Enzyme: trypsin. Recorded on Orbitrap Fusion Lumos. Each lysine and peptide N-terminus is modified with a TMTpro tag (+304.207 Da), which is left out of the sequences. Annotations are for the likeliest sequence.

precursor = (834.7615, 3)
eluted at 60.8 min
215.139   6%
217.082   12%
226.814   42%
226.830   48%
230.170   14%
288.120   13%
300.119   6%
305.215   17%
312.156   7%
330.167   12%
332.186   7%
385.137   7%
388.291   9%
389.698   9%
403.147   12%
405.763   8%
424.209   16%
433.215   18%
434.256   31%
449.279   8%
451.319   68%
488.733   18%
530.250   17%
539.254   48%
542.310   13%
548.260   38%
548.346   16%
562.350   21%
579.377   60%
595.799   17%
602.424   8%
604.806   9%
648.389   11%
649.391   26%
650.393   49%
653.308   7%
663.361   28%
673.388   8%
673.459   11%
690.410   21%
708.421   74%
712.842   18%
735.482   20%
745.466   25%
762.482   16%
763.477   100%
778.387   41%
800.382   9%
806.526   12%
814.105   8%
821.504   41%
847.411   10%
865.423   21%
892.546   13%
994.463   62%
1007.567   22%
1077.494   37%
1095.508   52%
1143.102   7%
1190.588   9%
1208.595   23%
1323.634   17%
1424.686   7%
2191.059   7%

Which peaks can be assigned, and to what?
y1: 451.319
y2: 579.377
y3: 708.421
y4: 821.504
y5: 892.546
y6: 1007.567
b1: 434.256
b3: 663.361
b4: 778.387
b5: 865.423
b6: 994.463
b7: 1095.508
b8: 1208.595
y2-NH3: 562.350
y3-H2O: 690.410
b5-H2O: 847.411
b7-H2O: 1077.494
b8-H2O: 1190.588
int. TL: 215.139
int. SE: 217.082
int. DTA: 288.120
int. TLD-H2O: 312.156
int. TLD: 330.167
int. DTAD: 403.147
whole tag: 305.215

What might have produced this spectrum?
1. ETQDSETLDTADALEQK | very strong, 99%

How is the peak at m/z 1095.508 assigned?
m/z 1095.508 corresponds to b7, i.e. the first 7 residues (ETQDSET), charge 1+.

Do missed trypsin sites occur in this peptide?
There are none.

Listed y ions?
y1, y2, y3, y4, y5 and y6.

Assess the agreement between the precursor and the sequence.
theoretical_mz=834.7616; error=-0.1 ppm.